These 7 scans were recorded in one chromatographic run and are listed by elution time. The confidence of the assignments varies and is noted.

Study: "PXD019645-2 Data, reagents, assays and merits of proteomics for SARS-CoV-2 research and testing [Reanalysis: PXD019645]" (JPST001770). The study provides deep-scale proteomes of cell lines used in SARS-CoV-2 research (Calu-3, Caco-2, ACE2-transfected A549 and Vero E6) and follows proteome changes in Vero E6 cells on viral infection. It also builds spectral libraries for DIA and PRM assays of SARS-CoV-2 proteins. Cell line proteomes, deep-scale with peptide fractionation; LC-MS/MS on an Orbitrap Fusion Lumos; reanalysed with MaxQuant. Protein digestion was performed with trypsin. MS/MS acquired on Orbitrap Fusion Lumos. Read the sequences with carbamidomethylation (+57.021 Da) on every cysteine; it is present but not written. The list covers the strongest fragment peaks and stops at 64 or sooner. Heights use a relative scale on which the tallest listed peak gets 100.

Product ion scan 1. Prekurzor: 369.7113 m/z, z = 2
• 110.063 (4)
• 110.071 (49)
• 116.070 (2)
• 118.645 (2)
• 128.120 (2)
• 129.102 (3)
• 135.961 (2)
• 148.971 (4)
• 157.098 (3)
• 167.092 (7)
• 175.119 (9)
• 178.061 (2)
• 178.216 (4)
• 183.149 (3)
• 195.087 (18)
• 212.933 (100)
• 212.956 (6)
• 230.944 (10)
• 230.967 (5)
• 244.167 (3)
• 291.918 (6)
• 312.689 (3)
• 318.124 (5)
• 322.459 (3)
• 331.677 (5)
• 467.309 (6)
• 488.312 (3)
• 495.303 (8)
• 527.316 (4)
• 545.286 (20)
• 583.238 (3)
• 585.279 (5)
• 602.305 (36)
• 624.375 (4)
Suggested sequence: none found
Neutral mass: 737.408 Da

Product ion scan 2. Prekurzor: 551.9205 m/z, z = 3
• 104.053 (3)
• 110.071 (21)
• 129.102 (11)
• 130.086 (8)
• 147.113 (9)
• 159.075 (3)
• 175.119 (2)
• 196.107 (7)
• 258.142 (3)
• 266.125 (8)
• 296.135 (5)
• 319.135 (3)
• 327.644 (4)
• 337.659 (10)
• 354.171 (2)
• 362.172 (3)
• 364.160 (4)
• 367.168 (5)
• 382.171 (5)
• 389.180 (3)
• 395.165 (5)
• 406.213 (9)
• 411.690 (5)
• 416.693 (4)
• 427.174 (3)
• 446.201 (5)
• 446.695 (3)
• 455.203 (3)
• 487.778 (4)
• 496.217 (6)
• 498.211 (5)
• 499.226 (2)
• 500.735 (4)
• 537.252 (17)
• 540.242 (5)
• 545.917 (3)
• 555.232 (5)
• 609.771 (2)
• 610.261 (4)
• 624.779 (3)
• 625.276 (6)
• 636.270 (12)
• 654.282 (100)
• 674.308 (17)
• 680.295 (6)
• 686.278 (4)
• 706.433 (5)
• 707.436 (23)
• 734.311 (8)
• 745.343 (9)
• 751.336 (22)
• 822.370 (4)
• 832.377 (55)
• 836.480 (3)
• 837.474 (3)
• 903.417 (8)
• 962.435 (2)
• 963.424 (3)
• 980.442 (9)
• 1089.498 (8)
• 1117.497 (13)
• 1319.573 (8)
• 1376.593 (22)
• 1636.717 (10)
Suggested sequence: unknown
Neutral mass: 1652.740 Da

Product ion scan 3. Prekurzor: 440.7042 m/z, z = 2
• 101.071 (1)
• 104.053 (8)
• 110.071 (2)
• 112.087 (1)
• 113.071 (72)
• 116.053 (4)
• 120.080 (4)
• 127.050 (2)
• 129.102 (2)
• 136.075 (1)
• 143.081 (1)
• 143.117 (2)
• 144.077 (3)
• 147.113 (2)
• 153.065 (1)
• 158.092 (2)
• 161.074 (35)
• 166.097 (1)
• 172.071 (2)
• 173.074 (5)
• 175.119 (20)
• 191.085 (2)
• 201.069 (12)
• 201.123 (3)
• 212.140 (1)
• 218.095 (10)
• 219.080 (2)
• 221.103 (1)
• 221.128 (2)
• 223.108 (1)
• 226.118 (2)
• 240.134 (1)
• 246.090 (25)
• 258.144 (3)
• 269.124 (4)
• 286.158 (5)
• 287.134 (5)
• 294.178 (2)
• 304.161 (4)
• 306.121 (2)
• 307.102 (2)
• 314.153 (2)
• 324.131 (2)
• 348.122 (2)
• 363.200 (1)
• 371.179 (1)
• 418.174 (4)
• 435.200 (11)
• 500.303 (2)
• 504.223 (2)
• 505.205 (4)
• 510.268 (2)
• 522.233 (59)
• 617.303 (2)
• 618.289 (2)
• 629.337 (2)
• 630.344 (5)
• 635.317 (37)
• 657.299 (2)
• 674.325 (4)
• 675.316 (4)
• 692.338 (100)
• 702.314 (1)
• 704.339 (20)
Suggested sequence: MNINM[Oxidation]NK [long shot, 30%]
Neutral mass: 879.394 Da
Labelled peaks:
• 101.071 (1) = unknown
• 104.053 (8) = M immonium
• 110.071 (2) = unknown
• 112.087 (1) = unknown
• 113.071 (72) = unknown
• 116.053 (4) = unknown
• 120.080 (4) = unknown
• 127.050 (2) = unknown
• 129.102 (2) = y(1)-H2O
• 136.075 (1) = unknown
• 143.081 (1) = unknown
• 143.117 (2) = unknown
• 144.077 (3) = unknown
• 147.113 (2) = y(1)
• 153.065 (1) = unknown
• 158.092 (2) = unknown
• 161.074 (35) = unknown
• 166.097 (1) = unknown
• 172.071 (2) = unknown
• 173.074 (5) = unknown
• 175.119 (20) = unknown
• 191.085 (2) = unknown
• 201.069 (12) = unknown
• 201.123 (3) = unknown
• 212.140 (1) = unknown
• 218.095 (10) = a(2)
• 219.080 (2) = unknown
• 221.103 (1) = unknown
• 221.128 (2) = unknown
• 223.108 (1) = unknown
• 226.118 (2) = unknown
• 240.134 (1) = unknown
• 246.090 (25) = b(2)
• 258.144 (3) = unknown
• 269.124 (4) = unknown
• 286.158 (5) = unknown
• 287.134 (5) = unknown
• 294.178 (2) = unknown
• 304.161 (4) = unknown
• 306.121 (2) = unknown
• 307.102 (2) = unknown
• 314.153 (2) = unknown
• 324.131 (2) = unknown
• 348.122 (2) = unknown
• 363.200 (1) = unknown
• 371.179 (1) = unknown
• 418.174 (4) = unknown
• 435.200 (11) = unknown
• 500.303 (2) = unknown
• 504.223 (2) = y(4)-H2O
• 505.205 (4) = y(4)-NH3
• 510.268 (2) = unknown
• 522.233 (59) = y(4)
• 617.303 (2) = unknown
• 618.289 (2) = y(5)-NH3
• 629.337 (2) = unknown
• 630.344 (5) = unknown
• 635.317 (37) = y(5)
• 657.299 (2) = unknown
• 674.325 (4) = unknown
• 675.316 (4) = unknown
• 692.338 (100) = unknown
• 702.314 (1) = unknown
• 704.339 (20) = unknown

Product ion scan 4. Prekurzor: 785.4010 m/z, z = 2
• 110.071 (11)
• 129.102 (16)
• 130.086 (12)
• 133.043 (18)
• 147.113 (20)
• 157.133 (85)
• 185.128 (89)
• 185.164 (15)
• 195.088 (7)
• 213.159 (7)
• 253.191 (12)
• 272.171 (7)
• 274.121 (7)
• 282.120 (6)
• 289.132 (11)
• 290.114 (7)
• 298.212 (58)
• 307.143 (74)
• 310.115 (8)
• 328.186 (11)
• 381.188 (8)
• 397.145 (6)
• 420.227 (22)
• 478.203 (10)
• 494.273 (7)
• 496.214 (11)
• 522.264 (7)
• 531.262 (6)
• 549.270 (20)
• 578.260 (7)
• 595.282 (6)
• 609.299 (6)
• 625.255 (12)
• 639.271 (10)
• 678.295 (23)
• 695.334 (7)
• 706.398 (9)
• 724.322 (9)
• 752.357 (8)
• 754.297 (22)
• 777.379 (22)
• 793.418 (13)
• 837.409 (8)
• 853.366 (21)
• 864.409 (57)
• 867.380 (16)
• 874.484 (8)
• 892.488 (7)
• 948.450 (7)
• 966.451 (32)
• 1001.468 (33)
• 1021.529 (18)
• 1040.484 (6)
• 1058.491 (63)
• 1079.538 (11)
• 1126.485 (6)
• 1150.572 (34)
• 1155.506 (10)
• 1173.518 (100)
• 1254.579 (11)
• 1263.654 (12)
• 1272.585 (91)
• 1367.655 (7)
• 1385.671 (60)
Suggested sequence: none found
Neutral mass: 1568.787 Da

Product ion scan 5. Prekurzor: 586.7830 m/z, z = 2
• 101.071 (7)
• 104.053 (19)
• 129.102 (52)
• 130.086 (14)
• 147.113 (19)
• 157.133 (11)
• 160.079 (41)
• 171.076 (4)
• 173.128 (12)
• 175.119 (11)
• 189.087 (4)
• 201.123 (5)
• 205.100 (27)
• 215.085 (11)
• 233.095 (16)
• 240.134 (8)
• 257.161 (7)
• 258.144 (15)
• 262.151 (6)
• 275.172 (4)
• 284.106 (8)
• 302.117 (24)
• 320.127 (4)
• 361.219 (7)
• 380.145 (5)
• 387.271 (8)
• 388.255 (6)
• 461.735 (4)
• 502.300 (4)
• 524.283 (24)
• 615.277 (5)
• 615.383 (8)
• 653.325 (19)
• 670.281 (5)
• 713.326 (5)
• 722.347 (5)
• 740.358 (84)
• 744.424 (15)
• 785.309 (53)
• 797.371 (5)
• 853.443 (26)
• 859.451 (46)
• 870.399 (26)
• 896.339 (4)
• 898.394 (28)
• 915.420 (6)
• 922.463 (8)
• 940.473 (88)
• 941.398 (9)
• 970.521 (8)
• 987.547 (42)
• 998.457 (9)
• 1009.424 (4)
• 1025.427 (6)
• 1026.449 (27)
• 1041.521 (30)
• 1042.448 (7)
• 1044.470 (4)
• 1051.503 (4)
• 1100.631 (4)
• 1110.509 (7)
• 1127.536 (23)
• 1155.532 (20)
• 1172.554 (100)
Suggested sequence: not identified
Neutral mass: 1171.551 Da

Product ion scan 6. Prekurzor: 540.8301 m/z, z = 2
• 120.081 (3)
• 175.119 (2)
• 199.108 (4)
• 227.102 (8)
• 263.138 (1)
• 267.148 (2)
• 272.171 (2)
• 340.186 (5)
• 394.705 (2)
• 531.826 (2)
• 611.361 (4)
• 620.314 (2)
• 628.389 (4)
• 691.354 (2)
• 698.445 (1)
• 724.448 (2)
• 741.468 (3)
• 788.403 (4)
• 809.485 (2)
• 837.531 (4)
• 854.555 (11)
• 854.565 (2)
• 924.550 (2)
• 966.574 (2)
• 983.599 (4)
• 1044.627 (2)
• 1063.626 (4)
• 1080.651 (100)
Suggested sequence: LPELPRVTR [toss-up, 60%]; alternatively PLELPRVTR [long shot, 15%]
These differ by one swap of neighbours.
Neutral mass: 1079.646 Da
Labelled peaks (best match):
• 120.081 (3) = unknown
• 175.119 (2) = y(1)
• 199.108 (4) = unknown
• 227.102 (8) = unknown
• 263.138 (1) = unknown
• 267.148 (2) = unknown
• 272.171 (2) = unknown
• 340.186 (5) = b(3)
• 394.705 (2) = unknown
• 531.826 (2) = parent-H2O^2+
• 611.361 (4) = y(5)-NH3
• 620.314 (2) = unknown
• 628.389 (4) = y(5)
• 691.354 (2) = unknown
• 698.445 (1) = unknown
• 724.448 (2) = y(6)-NH3
• 741.468 (3) = y(6)
• 788.403 (4) = unknown
• 809.485 (2) = unknown
• 837.531 (4) = unknown
• 854.555 (11) = unknown
• 854.565 (2) = unknown
• 924.550 (2) = unknown
• 966.574 (2) = unknown
• 983.599 (4) = unknown
• 1044.627 (2) = unknown
• 1063.626 (4) = unknown
• 1080.651 (100) = parent

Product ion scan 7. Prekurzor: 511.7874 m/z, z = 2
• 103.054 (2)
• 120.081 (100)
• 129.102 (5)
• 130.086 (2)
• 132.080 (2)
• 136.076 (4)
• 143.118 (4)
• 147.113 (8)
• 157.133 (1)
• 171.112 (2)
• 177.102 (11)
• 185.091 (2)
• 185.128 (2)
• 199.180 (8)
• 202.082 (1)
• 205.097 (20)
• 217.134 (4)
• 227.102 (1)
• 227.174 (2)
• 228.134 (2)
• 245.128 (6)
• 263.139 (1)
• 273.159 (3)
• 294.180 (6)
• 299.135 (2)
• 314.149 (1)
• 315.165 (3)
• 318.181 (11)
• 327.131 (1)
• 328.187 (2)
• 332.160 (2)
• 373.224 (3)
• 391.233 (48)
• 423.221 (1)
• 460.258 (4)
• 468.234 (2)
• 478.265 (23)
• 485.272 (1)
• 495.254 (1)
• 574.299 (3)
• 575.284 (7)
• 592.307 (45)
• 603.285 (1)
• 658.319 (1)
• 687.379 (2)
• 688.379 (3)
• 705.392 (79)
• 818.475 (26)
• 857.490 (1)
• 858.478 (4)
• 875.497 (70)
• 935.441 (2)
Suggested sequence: no confident match
Neutral mass: 1021.560 Da